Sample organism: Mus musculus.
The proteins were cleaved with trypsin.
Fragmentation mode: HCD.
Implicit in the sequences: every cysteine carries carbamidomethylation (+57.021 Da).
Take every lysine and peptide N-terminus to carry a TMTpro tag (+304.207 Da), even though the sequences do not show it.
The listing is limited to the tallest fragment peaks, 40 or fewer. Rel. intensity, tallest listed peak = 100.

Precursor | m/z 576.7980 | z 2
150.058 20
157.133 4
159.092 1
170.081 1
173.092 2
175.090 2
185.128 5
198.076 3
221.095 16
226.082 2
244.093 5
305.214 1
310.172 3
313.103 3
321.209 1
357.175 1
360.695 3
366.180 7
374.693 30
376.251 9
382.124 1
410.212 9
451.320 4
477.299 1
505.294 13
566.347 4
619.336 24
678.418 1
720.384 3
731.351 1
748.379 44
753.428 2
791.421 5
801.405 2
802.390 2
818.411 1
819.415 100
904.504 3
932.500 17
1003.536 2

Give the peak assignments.
819.415: b5, 748.379: b4, 619.336: b3, 150.058: y1, 932.500: b6, 221.095: y2, 505.294: b2, 376.251: b1, 791.421: a5, 185.128: int(AL), 244.093: int(EN), 157.133: int(AL-CO), 904.504: a6, 720.384: a4, 226.082: int(EN-H2O), 801.405: b5-H2O, 802.390: b5-NH3, 1003.536: b7, 477.299: a2, 731.351: b4-NH3, 305.214: tag ion

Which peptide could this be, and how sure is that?
AENEALAM (firm)

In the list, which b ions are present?
b1, b2, b3, b4, b5, b6 and b7.

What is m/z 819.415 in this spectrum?
The peak at m/z 819.415 is b5: the first 5 residues (AENEA), charge 1+.